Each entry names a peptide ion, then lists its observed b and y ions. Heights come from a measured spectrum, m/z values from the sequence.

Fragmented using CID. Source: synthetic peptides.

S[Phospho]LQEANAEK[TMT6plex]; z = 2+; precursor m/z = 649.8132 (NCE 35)
281.0897 5 b2
345.7028 7 y4++
376.2757 100 y1
381.2214 10 y5++
409.1483 21 b3
445.7427 7 y6++
505.3183 78 y2
509.7720 33 y7++
538.1909 28 b4
566.3140 9 y8++
576.3555 66 y3
609.2280 59 b5
690.3984 76 y4
723.2709 13 b6
761.4355 49 y5
794.3080 20 b7
890.4781 56 y6
923.3506 14 b8
1018.5367 2 y7

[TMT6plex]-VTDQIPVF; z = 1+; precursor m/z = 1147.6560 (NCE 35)
430.2863 1 b2
545.3132 29 b3
673.3718 47 b4
786.4559 100 b5
883.5087 3 b6
982.5771 20 b7

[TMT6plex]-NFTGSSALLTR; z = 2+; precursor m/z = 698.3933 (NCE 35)
276.1666 6 y2
287.1896 4 y5++
330.7056 1 y6++
344.2131 59 b1
389.2507 9 y3
491.2816 46 b2
502.3347 9 y4
573.3719 11 y5
592.3292 35 b3
649.3507 28 b4
660.4039 15 y6
736.3827 16 b5
747.4359 14 y7
804.4574 66 y8
823.4147 25 b6
894.4518 90 b7
905.5051 91 y9
1007.5359 100 b8
1052.5735 70 y10
1120.6200 44 b9
1221.6677 33 b10

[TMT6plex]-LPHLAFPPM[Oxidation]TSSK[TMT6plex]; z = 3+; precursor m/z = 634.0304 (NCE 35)
275.6735 1 y3++
289.1866 3 b3++
343.2543 2 b1
345.7286 9 b4++
376.2757 3 y1
381.2472 15 b5++
440.3070 5 b2
448.2415 3 y6++
454.7814 12 b6++
463.3078 3 y2
496.7679 100 y7++
503.3078 4 b7++
550.3398 4 y3
551.8342 2 b8++
570.3021 9 y8++
577.3660 8 b3
605.8206 2 y9++
625.3519 4 b9++
651.3875 4 y4
675.8757 1 b10++
690.4500 2 b4
761.4871 10 b5
762.9077 4 b12++
779.4185 1 y12++
798.4229 1 y5
895.4756 9 y6
908.5555 40 b6
992.5284 9 y7

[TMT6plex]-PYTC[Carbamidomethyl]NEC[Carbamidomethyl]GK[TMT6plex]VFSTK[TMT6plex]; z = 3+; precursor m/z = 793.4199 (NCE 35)
376.2757 20 y1
477.3234 18 y2
490.2863 25 b2
564.3555 45 y3
584.3787 7 y6++
591.3340 14 b3
612.8895 20 y7++
692.9048 77 y8++
711.4238 100 y4
751.3646 11 b4
757.4261 18 y9++
784.8837 61 b9++
810.4922 43 y5
814.4475 16 y10++
834.4179 89 b10++
865.4075 16 b5
894.4629 55 y11++
907.9521 59 b11++
944.9867 68 y12++
951.4681 25 b12++
994.4501 32 b6
1001.9920 11 b13++
1026.5183 25 y13++
1154.4808 7 b7
1211.5023 7 b8
1224.7716 7 y7
1384.8022 7 y8
1513.8448 7 y9

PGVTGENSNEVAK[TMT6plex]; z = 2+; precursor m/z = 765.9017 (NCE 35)
254.1499 6 b3
355.1976 8 b4
376.2757 54 y1
412.2191 5 b5
447.3128 100 y2
495.7745 3 y7++
541.2617 40 b6
546.3813 77 y3
588.8065 2 y9++
639.3304 14 y10++
655.3046 14 b7
675.4238 40 y4
688.8646 11 y11++
717.3753 6 y12++
742.3366 14 b8
789.4668 41 y5
856.3795 9 b9
876.4988 60 y6
985.4221 23 b10
990.5417 78 y7
1084.4906 28 b11
1119.5844 21 y8
1155.5277 20 b12
1176.6058 55 y9
1277.6534 30 y10
1376.7219 5 y11
1433.7434 2 y12

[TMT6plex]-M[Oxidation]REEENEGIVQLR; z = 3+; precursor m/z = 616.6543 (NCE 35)
175.1190 4 y1
208.6344 3 y3++
267.1570 1 b2++
288.2030 5 y2
331.6783 5 b3++
377.2056 1 b1
396.1996 19 b4++
407.7427 1 y7++
416.2616 13 y3
460.7209 29 b5++
515.3300 46 y4
517.7424 14 b6++
529.2855 2 y9++
533.3067 2 b2
582.2637 41 b7++
593.8068 2 y10++
628.4141 12 y5
658.3281 3 y11++
667.3164 49 b9++
685.4355 100 y6
716.8506 33 b10++
736.3786 14 y12++
780.8799 68 b11++
791.3919 2 b4
814.4781 43 y7
837.4219 35 b12++
920.4345 1 b5
928.5211 33 y8
1057.5636 18 y9
1186.6062 7 y10
1220.5415 2 b8
1315.6488 3 y11

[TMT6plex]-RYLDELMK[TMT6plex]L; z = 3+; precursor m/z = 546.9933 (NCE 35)
193.6393 2 b1++
245.1835 2 y2++
275.1710 2 b2++
331.7130 4 b3++
386.2713 3 b1
389.2265 100 b4++
431.7671 2 y5++
453.7478 27 b5++
489.3598 27 y2
510.2898 26 b6++
575.8101 12 b7++
620.4003 23 y3
662.4187 2 b3
733.4844 20 y4
754.4390 3 b8++
777.4457 10 b4
862.5269 36 y5
906.4882 2 b5
1019.5723 2 b6
1150.6128 1 b7

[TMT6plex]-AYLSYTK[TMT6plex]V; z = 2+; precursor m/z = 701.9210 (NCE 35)
301.2073 23 b1
464.2707 38 b2
470.2893 3 y6++
475.3441 24 y2
551.8209 3 y7++
576.3918 23 y3
577.3547 46 b3
643.3815 100 b7++
664.3867 27 b4
739.4551 24 y4
826.4872 49 y5
827.4501 30 b5
928.4977 13 b6
939.5712 34 y6
1102.6345 31 y7

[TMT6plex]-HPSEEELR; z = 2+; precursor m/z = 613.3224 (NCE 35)
175.1190 2 y1
288.2030 32 y2
338.1690 1 y5++
367.2291 35 b1
405.2032 2 b5++
417.2456 8 y3
469.7245 9 b6++
526.2665 4 b7++
546.2882 12 y4
551.3139 2 b3
675.3308 1 y5
680.3565 9 b4
762.3629 3 y6
809.3991 12 b5
859.4156 100 y7
938.4417 46 b6
1051.5258 7 b7

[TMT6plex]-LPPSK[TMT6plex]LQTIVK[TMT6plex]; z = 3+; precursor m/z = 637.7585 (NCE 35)
343.2543 14 b1
376.2757 4 y1
475.3441 4 y2
491.3285 3 b5++
547.8705 3 b6++
588.4282 2 y3
611.8998 5 b7++
662.4236 2 b8++
687.9579 3 y8++
689.4759 4 y4
718.9657 4 b9++
736.4843 7 y9++
768.4999 3 b10++
785.0106 100 y10++
817.5345 2 y5
930.6185 1 y6

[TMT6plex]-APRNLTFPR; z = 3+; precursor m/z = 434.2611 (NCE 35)
175.1190 2 y1
272.1717 2 y2
277.6842 5 b3++
301.2073 3 b1
334.7057 3 b4++
391.2477 1 b5++
398.2601 100 b2
419.2401 14 y3
441.7716 2 b6++
500.7880 6 y8++
515.3058 8 b7++
520.2878 12 y4
563.8322 3 b8++
633.3719 2 y5
747.4148 2 y6